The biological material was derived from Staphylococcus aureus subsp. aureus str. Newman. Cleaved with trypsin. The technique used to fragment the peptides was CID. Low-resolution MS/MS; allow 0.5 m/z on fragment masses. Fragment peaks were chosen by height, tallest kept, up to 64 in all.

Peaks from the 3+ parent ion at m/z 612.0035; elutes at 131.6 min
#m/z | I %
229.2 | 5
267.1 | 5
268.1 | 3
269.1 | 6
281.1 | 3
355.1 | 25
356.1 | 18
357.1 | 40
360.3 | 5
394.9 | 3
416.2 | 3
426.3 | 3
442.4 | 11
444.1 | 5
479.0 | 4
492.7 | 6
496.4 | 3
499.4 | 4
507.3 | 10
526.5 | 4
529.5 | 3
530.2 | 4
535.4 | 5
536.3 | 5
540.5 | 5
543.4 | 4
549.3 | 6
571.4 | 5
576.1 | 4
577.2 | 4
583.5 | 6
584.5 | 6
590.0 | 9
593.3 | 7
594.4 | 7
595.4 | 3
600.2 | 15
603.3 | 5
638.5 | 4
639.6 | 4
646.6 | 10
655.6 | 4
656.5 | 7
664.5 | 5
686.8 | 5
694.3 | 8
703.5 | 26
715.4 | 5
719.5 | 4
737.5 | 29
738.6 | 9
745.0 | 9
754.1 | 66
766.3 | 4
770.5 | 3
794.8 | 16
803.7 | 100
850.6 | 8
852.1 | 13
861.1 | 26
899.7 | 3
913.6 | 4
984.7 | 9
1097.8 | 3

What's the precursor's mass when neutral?
Neutral mass: 1832.989 Da; formula: (m/z − 1.00728) × 3.

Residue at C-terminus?
That is lysine (K).

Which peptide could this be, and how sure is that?
LDVTNIKEALETFGGVK
Reliability: secure

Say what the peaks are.
360.3 (y4); 507.3 (y5); 543.4 (b5); 590.0 (y11++); 646.6 (y12++); 656.5 (b6); 703.5 (y13++); 719.5 (y7-H2O); 737.5 (y7); 738.6 (y7 M+1); 745.0 (y14-H2O++); 754.1 (y14++); 794.8 (y15-H2O++); 803.7 (y15++); 850.6 (y8); 852.1 (y16-H2O++); 861.1 (y16++); 913.6 (b8); 984.7 (b9); 1097.8 (b10)

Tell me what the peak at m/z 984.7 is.
It is b9 at m/z 984.7: the first 9 residues (LDVTNIKEA), charge 1+.

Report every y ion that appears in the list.
y4, y5, y7, y8, y11, y12, y13, y14, y15 and y16.